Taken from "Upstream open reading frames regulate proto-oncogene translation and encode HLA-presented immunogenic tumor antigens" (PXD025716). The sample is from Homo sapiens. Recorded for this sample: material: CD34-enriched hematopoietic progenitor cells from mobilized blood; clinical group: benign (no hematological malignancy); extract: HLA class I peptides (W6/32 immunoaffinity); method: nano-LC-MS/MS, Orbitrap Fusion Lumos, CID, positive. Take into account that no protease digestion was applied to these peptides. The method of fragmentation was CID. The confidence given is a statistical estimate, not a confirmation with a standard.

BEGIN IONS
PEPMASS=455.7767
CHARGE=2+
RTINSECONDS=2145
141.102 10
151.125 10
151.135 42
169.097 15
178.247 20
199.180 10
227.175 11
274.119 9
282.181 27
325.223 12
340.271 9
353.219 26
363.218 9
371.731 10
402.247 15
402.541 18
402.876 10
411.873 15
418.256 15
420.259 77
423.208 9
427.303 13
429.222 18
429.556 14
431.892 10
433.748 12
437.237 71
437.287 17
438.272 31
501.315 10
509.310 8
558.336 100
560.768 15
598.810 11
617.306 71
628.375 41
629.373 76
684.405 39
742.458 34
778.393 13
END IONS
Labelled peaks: 402.247 -> y4+, 501.315 -> y5+, 558.336 -> y6+, 629.373 -> y7+, 742.458 -> y8+, 371.731 -> y8++, 420.259 -> y9++, 169.097 -> b2+, 282.181 -> b3+, 353.219 -> b4+, 509.310 -> b6+, 363.218 -> y8-NH3++, 141.102 -> a2+, 325.223 -> a4+, 438.272 -> int(PLAGV)
Sequence: APLAGVRGGL
Probability correct: 0.99
Other possibilities: none in contention
Calculated mass: 909.5396 Da
Matched intensity: 47%
Bonds covered: 6 of 9
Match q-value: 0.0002
Species: Homo sapiens